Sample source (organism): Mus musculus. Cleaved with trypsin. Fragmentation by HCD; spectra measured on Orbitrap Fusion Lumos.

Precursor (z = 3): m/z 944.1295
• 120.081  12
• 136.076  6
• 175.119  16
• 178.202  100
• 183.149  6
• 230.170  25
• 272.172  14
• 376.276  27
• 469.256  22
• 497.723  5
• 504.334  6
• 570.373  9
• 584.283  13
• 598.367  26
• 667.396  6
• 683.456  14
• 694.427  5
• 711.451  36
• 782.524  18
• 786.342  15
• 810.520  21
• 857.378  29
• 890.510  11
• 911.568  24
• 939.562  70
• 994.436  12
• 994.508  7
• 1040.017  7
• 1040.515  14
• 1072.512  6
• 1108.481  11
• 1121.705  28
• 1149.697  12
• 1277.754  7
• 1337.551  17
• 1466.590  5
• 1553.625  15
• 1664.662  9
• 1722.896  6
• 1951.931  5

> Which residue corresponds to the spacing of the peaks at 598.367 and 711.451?
Taking the difference yields 113.084, in agreement with leucine or isoleucine (L/I), residue mass 113.084.

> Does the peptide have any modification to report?
No reportable modification.

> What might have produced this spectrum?
RTVAGIIVEPIQSEGGDNHASDDFFR
Estimated probability: 99%

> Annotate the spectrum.
F immonium at 120.081, y1 at 175.119, y3 at 469.256, y8++ at 497.723, a6 at 570.373, y4 at 584.283, b6 at 598.367, a7 at 683.456, b7-NH3 at 694.427, b7 at 711.451, a8 at 782.524, y6 at 786.342, b8 at 810.520, y7 at 857.378, a9 at 911.568, b9 at 939.562, y8 at 994.436, y9 at 1108.481, a11 at 1121.705, b11 at 1149.697, b12 at 1277.754, y12 at 1337.551, y13 at 1466.590, y14 at 1553.625, y15-NH3 at 1664.662, b17 at 1722.896

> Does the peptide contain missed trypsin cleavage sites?
The peptide has 1, after R1.

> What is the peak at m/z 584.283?
The peak at m/z 584.283 is y4: the last 4 residues (DFFR), charge 1+.